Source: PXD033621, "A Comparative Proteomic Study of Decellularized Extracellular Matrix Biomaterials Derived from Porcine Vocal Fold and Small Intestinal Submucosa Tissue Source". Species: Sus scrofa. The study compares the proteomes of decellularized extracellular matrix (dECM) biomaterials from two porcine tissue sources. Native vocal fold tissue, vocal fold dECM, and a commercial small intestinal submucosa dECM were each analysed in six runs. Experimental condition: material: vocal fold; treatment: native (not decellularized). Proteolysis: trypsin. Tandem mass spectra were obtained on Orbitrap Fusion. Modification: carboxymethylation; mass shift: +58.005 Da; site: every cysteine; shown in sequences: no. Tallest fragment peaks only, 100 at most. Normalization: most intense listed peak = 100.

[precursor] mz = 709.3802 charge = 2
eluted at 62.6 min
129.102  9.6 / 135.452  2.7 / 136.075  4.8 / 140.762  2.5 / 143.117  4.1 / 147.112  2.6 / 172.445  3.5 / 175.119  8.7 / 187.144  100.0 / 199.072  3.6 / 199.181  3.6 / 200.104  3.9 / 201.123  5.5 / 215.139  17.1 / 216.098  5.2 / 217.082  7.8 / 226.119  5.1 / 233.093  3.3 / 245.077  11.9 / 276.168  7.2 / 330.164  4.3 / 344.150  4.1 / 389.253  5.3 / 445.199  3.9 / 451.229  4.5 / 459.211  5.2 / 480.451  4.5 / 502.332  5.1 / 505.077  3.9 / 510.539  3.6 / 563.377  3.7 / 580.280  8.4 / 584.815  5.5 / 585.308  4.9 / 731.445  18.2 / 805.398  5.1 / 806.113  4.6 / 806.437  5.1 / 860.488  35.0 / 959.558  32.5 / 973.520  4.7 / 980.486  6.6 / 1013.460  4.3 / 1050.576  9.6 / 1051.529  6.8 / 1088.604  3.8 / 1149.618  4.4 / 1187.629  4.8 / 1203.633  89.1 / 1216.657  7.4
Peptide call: TIN(+0.98)EVETQILTR - 0.99
Molecular formula: C60H104N16O23 | Monoisotopic mass: 1416.7460 Da | Share of listed intensity explained: 67% | Cleavages seen: 9 of 11 | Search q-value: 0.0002 | From protein: Actinin alpha 2 (ACTN2, A0A8D1QD64) | Location: 734-745 | Organism: Sus scrofa | Measured neutral mass: 1416.746 Da
Matched peaks: 175.119: y1 +R; 276.168: y2 +T; 389.253: y3 +L; 502.332: y4 +I; 731.445: y6 +TQ; 860.488: y7 +E; 959.558: y8 +V; 1088.604: y9 +E; 1203.633: y10 +N(+0.98); 215.139: b2 +TI; 330.164: b3 +N(+0.98); 459.211: b4 +E; 187.144: a2; 217.082: int. N(+0.98)E-CO; 245.077: int. N(+0.98)E